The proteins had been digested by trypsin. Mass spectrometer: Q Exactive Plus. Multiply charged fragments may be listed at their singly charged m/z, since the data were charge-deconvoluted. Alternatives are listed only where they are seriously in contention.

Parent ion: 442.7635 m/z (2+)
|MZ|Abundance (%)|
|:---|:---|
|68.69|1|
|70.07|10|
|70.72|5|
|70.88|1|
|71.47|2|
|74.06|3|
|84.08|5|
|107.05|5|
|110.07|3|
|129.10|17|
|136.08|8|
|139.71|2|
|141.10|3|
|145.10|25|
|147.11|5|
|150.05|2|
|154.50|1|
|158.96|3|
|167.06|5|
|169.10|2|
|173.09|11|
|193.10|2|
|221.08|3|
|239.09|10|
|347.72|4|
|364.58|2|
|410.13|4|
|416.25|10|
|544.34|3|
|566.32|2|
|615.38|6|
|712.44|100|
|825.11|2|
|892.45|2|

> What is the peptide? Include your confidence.
TAPAKPTAK (99%)

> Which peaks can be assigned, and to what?
70.07 = P immonium | 74.06 = a1 | 84.08 = K-NH3 immonium | 129.10 = y1-H2O | 141.10 = internal-AP-CO | 145.10 = a2 | 147.11 = y1 | 169.10 = internal-AP | 173.09 = b2 | 347.72 = y7-H2O++ | 416.25 = y4 | 544.34 = y5 | 566.32 = b6 | 615.38 = y6 | 712.44 = y7

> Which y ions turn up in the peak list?
y1, y4, y5, y6 and y7.

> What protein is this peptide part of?
Peptidoglycan hydrolase (SAMN05444388_11381, A0A1M5UBY8), residues 43 to 51.

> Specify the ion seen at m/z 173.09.
Peak m/z 173.09 -> b2: the first 2 residues (TA), charge 1+.